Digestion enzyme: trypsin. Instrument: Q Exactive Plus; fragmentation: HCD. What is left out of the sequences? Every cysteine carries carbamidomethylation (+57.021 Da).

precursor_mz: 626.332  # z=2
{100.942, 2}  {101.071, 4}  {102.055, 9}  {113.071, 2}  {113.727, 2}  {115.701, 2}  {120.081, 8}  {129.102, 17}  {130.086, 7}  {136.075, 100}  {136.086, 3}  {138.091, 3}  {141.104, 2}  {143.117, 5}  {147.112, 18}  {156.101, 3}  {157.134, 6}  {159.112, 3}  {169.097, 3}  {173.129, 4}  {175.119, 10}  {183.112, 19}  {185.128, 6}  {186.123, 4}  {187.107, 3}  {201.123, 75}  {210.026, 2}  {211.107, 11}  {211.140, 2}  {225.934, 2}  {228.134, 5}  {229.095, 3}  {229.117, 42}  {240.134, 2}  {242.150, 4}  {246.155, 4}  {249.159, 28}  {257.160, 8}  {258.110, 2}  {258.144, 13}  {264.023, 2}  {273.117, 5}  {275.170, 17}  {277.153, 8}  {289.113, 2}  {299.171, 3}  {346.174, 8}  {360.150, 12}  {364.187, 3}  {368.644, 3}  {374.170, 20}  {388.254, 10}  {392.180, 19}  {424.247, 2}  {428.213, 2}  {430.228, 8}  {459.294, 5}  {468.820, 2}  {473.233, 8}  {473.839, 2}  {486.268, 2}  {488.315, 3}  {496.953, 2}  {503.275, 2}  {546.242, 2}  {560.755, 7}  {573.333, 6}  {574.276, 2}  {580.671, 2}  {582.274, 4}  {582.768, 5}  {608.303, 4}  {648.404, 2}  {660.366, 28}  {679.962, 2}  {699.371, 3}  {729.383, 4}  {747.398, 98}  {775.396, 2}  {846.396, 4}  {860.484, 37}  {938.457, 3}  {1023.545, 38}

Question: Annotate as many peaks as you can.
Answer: 147.112 -> y1 +K, 275.170 -> y2 +Q, 388.254 -> y3 +I, 459.294 -> y4 +A, 573.333 -> y5 +N, 660.366 -> y6 +S, 747.398 -> y7 +S, 860.484 -> y8 +L, 1023.545 -> y9 +Y, 229.117 -> b2 +EV, 392.180 -> b3 +Y, 129.102 -> y1-H2O, 130.086 -> y1-NH3, 257.160 -> y2-H2O, 258.144 -> y2-NH3, 729.383 -> y7-H2O, 503.275 -> y9-H2O²⁺, 211.107 -> b2-H2O, 374.170 -> b3-H2O, 846.396 -> b8-H2O, 102.055 -> a1, 201.123 -> a2, 364.187 -> a3, 157.134 -> internal-AI-CO, 185.128 -> internal-AI, 242.150 -> internal-IQ, 249.159 -> internal-YL-CO, 273.117 -> internal-SNA, 277.153 -> internal-YL, 289.113 -> internal-SSN, 299.171 -> internal-NAI, 360.150 -> internal-SSNA, 101.071 -> Imm-Q, 136.075 -> Imm-Y

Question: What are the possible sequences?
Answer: EVYLSSNAIQK (confident)

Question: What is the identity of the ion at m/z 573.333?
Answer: For m/z 573.333, the assignment is y5: the last 5 residues (NAIQK), charge 1+.